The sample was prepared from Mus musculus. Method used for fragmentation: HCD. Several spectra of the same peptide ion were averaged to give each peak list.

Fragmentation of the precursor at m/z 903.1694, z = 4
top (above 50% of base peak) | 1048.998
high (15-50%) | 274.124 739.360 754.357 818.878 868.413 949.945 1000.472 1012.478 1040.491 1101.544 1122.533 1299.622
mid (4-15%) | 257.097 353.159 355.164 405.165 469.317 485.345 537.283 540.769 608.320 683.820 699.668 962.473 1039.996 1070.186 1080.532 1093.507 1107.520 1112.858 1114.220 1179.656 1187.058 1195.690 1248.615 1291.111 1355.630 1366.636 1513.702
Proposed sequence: LC[Carbamidomethyl]MAALSHQPQEFPTYVEPTNDEIC[Carbamidomethyl]EAFRR
Estimated probability: 90%
Elemental formula: C156H237N43O50S3 | Calculated monoisotopic mass: 3608.6487 Da | Matched intensity: 67% | Bonds covered: 12 of 29 | From protein: Vitamin D-binding protein (Gc, P21614) | Position in protein: 121-150 | Residues the ladder does not order: L1-C2, A4-Q9, P10-Q11, P19-D22, E23-R30
Peak labels: 1080.532 y8+; 540.769 y8++; 754.357 y12++; 818.878 y13++; 868.413 y14++; 949.945 y15++; 1000.472 y16++; 1048.998 y17++; 699.668 y17+++; 1122.533 y18++; 1187.058 y19++; 1112.858 y28+++; 274.124 b2+; 405.165 b3+; 1012.478 b9+; 1366.636 b12+; 683.820 b12++; 1513.702 b13+; 1039.996 y17-H2O++; 1040.491 y17-NH3++; 353.159 SHQ internal; 355.164 PQE internal